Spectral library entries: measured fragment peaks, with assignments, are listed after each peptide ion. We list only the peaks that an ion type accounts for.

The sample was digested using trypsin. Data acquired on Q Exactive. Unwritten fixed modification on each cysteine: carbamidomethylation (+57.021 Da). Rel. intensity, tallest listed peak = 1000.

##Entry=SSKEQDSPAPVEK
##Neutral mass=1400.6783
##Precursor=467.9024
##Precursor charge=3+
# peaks
102.055	225 (Imm-E)
129.103	1000 (y(1)-H2O)
130.086	108 (y(1)-NH3)
141.103	222 (int(PA-CO))
147.077	104 (a(2))
147.113	312 (y(1))
169.097	207 (int(PA))
169.134	334 (int(PV-CO))
175.072	127 (b(2))
197.129	228 (int(PV))
236.643	70 (y(4)^2)
258.146	366 (y(2)-H2O)
276.156	326 (y(2))
326.172	187 (int(PVE))
345.176	75 (int(SKE))
365.219	82 (int(PAPV))
397.207	63 (int(APVE))
414.201	56 (b(4)-H2O)
432.208	86 (b(4))
472.276	967 (y(4))
543.315	137 (y(5))
640.369	208 (y(6))
Assignment confidence: almost certain

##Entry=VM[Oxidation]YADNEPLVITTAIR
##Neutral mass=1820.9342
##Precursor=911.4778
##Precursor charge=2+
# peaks
136.076	175 (Imm-Y)
175.120	149 (y(1))
183.113	73 (b(2)-CH4SO)
183.150	22 (int(PL-CO))
211.144	33 (int(PL))
235.108	18 (int(YA))
247.111	479 (b(2))
271.176	20 (y(2)-NH3)
283.112	39 (int(M[Oxidation]Y-CO))
310.213	76 (int(PLV))
311.107	37 (int(M[Oxidation]Y))
341.147	27 (int(NEP))
346.177	44 (b(3)-CH4SO)
359.239	22 (y(3))
382.142	28 (int(M[Oxidation]YA))
410.174	88 (b(3))
460.289	24 (y(4))
497.168	21 (int(M[Oxidation]YAD))
561.337	163 (y(5))
674.422	214 (y(6))
773.483	45 (y(7))
983.626	1000 (y(9))
1112.669	60 (y(10))
1226.712	182 (y(11))
1341.747	141 (y(12))
1412.760	92 (y(13))
1575.817	222 (y(14))
Assignment confidence: almost certain